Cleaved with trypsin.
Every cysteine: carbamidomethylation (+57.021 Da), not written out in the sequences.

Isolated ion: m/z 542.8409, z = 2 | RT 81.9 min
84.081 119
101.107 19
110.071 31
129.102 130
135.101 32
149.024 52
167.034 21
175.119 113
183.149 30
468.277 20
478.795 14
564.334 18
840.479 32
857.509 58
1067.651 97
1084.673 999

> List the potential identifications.
KVYLIHRR (confident, 99%)

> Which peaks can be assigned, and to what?
* 1084.673 = precursor
* 84.081 = imm. K-NH3
* 175.119 = y1
* 857.509 = y6
* 840.479 = y6-NH3
* 110.071 = imm. H
* 468.277 = y3
* 101.107 = a1
* 564.334 = y4-NH3
* 478.795 = y7++

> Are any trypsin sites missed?
missed=2; after K1 and R7.